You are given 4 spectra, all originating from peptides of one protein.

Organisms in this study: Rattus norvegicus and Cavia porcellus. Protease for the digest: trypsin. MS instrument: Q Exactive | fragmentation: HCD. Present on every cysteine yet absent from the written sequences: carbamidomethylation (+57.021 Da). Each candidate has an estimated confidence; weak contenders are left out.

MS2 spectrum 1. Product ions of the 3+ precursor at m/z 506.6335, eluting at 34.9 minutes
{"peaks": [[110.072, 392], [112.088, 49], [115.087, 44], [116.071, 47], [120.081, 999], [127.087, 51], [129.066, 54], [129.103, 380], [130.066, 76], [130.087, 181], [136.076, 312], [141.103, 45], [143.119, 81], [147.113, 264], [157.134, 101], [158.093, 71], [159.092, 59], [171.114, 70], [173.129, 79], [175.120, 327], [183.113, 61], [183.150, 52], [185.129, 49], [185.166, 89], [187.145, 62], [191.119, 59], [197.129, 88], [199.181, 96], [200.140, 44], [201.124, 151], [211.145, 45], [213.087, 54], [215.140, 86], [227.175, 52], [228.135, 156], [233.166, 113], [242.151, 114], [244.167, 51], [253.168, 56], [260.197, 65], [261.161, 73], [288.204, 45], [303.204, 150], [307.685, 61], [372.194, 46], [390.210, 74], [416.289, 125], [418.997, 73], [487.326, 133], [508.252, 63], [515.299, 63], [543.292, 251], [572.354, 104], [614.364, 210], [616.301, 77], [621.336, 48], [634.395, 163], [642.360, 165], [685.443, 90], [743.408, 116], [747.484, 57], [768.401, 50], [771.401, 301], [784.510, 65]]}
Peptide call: LRESGVELFAIGVK
Reliability: firm, 99%
Other contenders: none close
Explained peaks: y(1) (147.113), y(3) (303.204), y(4) (416.289), y(5) (487.326), y(5)(2+) (244.167), y(6) (634.395), y(7) (747.484), b(5) (543.292), b(6) (642.360), b(7) (771.401), y(1)-H2O (129.103), y(1)-NH3 (130.087), b(2)-NH3 (253.168), b(2)-NH3(2+) (127.087), b(3)-H2O(2+) (191.119), a(5) (515.299), a(6) (614.364), a(7) (743.408), internal-AIG (242.151), imm(R-NH3) (112.088), imm(F) (120.081)

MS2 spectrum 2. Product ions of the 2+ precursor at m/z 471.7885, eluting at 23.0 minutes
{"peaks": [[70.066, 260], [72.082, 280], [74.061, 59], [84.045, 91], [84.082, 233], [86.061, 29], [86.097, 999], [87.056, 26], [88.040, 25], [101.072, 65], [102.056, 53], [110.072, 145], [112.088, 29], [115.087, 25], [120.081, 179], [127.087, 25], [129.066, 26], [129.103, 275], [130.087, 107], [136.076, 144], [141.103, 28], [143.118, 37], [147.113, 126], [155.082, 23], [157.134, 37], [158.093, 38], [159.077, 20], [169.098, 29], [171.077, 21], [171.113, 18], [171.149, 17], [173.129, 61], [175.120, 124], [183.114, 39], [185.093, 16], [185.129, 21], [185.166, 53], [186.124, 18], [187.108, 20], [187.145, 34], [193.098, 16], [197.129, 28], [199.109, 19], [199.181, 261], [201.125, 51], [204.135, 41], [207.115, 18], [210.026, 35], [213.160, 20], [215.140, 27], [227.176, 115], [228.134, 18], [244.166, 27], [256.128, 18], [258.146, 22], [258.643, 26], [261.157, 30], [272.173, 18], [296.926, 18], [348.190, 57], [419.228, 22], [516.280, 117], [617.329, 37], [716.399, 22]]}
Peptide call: LLVTPASGGK
Reliability: firm, 99%
Other contenders: none close
Explained peaks: y(1) (147.113), y(2) (204.135), y(3) (261.157), y(4) (348.190), y(5) (419.228), y(6) (516.280), y(6)(2+) (258.643), y(7) (617.329), y(8) (716.399), b(2) (227.176), y(1)-H2O (129.103), y(1)-NH3 (130.087), y(2)-H2O (186.124), y(2)-NH3 (187.108), a(2) (199.181), internal-PA-CO (141.103), internal-AS (159.077), internal-PA (169.098), internal-TP-CO (171.113), internal-VT-CO (173.129), internal-VT-H2O (183.114), internal-LV-CO (185.166), internal-TP (199.109), internal-VT (201.125), internal-LV (213.160), internal-PAS (256.128), imm(P) (70.066), imm(V) (72.082), imm(T) (74.061), imm(K-NH3) (84.082), imm(L/I) (86.097)

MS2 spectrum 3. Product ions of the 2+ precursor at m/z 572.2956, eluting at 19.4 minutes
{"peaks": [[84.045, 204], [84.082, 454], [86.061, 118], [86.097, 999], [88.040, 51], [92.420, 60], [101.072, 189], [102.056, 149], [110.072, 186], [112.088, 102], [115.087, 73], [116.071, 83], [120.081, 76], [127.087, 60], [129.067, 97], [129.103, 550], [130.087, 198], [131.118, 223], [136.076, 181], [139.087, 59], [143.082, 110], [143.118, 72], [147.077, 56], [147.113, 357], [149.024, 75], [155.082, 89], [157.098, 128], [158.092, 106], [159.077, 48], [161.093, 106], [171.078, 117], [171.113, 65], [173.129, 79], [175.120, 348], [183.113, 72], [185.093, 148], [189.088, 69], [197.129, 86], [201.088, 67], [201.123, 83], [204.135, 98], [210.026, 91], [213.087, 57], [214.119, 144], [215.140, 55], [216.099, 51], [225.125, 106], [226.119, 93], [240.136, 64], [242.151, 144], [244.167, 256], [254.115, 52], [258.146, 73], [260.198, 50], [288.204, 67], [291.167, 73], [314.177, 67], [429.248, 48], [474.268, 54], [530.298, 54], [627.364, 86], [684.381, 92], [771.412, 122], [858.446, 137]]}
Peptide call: TSPSSGPQNLR
Reliability: firm, 99%
Other contenders: none close
Explained peaks: y(1) (175.120), y(2) (288.204), y(5) (627.364), y(6) (684.381), y(7) (771.412), y(8) (858.446), b(2) (189.088), y(1)-NH3 (158.092), b(2)-H2O (171.078), a(2) (161.093), a(3) (258.146), imm(Q-NH3) (84.045), imm(L/I) (86.097), imm(Q) (101.072), imm(R-NH3) (112.088)

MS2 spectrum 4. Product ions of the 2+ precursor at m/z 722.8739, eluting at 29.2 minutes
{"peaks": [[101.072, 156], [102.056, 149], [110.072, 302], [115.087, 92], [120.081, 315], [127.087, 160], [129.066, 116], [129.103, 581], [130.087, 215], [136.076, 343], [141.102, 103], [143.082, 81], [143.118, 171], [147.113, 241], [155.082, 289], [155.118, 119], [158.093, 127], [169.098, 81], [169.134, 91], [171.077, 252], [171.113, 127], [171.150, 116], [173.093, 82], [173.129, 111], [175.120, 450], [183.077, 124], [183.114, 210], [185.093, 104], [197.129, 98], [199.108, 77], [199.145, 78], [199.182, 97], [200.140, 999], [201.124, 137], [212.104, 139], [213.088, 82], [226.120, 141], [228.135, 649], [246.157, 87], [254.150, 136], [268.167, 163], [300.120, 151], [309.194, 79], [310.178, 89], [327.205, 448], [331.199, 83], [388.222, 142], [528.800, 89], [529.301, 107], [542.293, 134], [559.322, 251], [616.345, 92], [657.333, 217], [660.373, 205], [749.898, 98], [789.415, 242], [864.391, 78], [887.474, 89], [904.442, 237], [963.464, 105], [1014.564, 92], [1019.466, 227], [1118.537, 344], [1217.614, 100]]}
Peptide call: NLVVDDETPSSLR
Reliability: firm, 99%
Other contenders: none close
Explained peaks: y(1) (175.120), y(5) (559.322), y(6) (660.373), y(7) (789.415), y(8) (904.442), y(9) (1019.466), y(10) (1118.537), y(11) (1217.614), b(2) (228.135), b(3) (327.205), y(1)-NH3 (158.093), y(5)-NH3 (542.293), y(12)-NH3(2+) (657.333), b(3)-H2O (309.194), b(3)-NH3 (310.178), a(2) (200.140), internal-TP-CO (171.113), internal-VV-CO (171.150), internal-SL-CO (173.129), internal-SL-H2O (183.114), internal-PS (185.093), internal-TP (199.108), internal-VV (199.145), internal-SL (201.124), imm(E) (102.056)

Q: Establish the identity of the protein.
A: Collagen alpha-1(XIV) chain (COL14A1, A0A286XTG1, Cavia porcellus).